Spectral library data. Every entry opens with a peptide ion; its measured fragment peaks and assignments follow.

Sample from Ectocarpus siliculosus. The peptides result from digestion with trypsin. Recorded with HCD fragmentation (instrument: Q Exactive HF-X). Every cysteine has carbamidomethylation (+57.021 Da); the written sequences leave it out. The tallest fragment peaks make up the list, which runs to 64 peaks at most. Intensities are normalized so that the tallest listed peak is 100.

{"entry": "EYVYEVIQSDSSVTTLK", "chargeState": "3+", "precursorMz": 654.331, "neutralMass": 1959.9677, "mz": [136.076,147.113,159.092,170.060,175.120,183.113,183.149,185.165,197.129,201.124,202.108,215.139,229.118,234.145,242.150,244.110,245.110,247.107,249.124,263.139,265.118,277.119,293.113,315.145,361.243,369.181,392.182,460.224,460.723,461.222,462.292,524.273,550.328,645.341,648.397,684.284,686.416,716.415,735.426,764.420,773.444,783.352,813.472,814.477,822.384,823.382,850.454,878.463,879.472,898.566,911.512,918.403,919.456,920.443,937.485,992.547,1039.384,1040.388,1048.529,1054.609,1056.621,1064.580,1065.547,1120.610], "intensity": [100,35,75,18,31,26,17,20,21,22,24,38,59,20,18,47,19,17,17,24,42,19,72,55,18,16,61,30,34,43,26,19,16,26,31,27,22,66,38,22,28,25,22,25,23,24,31,30,36,18,17,16,34,26,63,25,24,26,25,16,20,19,41,35], "assignment": ["imm Y","y1+","","","","","","","","","","","","","","","","","","","a2+","","b2+","","y3+","","b3+","","","","y4+","y10-H2O++","","","y6+","b5+","","","y7+","","","b6+","","","","","y8+","","","","","","","","y9+","","","","y10-NH3+","","","","y10+",""]}
Reliability: secure